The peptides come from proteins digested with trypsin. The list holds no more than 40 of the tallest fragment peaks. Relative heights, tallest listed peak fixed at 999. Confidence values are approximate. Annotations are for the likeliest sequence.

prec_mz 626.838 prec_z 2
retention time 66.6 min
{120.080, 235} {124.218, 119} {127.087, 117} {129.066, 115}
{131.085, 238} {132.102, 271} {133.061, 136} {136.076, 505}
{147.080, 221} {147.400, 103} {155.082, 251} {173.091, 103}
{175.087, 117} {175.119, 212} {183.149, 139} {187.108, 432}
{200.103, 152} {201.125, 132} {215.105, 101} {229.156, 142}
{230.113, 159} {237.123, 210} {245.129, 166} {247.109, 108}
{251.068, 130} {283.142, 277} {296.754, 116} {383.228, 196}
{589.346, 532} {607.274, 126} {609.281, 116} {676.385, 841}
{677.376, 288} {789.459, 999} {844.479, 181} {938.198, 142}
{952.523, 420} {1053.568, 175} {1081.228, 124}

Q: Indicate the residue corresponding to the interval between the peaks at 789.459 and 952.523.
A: gap=163.064; residue=tyrosine (Y); residue mass=163.063

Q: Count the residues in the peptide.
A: 12 amino acid residues.

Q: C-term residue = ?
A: The residue is arginine (R).

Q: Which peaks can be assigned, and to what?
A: 175.119 -> y1, 589.346 -> y5, 789.459 -> y7, 952.523 -> y8, 1053.568 -> y9, 129.066 -> b2, 200.103 -> b3, 283.142 -> b4-H2O, 155.082 -> int. AT-H2O, 173.091 -> int. AT, 201.125 -> int. LS, 230.113 -> int. GAT, 245.129 -> int. PF, 120.080 -> immonium F, 136.076 -> immonium Y

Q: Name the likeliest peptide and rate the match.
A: AGATYLSPFIGR
Chance of being right: 99%

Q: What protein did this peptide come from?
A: Probable transaldolase (tal, A0A918PXB4, Echinicola pacifica), residues 125 to 136; number of other genes with the same peptide: 1.